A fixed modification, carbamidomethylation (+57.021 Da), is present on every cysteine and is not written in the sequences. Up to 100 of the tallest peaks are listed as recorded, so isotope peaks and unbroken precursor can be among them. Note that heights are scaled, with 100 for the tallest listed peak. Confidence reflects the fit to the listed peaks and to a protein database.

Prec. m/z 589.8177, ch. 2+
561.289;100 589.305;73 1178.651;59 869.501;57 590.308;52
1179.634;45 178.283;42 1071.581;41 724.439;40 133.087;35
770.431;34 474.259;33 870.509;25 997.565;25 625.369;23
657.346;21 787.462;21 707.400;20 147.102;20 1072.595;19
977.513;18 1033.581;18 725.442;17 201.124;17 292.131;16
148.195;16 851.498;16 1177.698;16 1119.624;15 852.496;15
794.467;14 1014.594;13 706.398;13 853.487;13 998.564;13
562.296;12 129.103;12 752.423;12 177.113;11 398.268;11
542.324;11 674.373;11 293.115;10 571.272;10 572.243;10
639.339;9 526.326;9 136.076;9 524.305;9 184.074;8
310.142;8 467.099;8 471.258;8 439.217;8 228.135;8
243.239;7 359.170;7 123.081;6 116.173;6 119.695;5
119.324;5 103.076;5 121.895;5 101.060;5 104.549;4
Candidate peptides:
* EVLDSLLVQY (prob. 0.99)
Modifications: none
Calculated monoisotopic mass: 1177.6231 Da
Backbone bonds with an ion: 7 of 9
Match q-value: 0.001
Observed mass: 1177.621 Da
Labelled peaks: y2 = 310.142, z6 = 706.398, z9 = 1033.581, b6 = 657.346, b7 = 770.431, b8 = 869.501, b9 = 997.565, c4 = 474.259, c5 = 561.289, c6 = 674.373, c7 = 787.462, c9 = 1014.594, y2-H2O = 292.131, y2-NH3 = 293.115, z6+H = 707.400, b4-H2O = 439.217, b6-H2O = 639.339, b7-H2O = 752.423, b8-H2O = 851.498, a2 = 201.124, internal VQ = 228.135, immonium Y = 136.076, c5 13C = 562.296, b8-H2O 13C = 852.496, b8 13C = 870.509, b9 13C = 998.564

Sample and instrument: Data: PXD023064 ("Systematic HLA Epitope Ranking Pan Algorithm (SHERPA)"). Biological source: Homo sapiens. The experiment did not involve protease digestion of the sample. Fragmentation: EThcD; instrument: Orbitrap Fusion Lumos.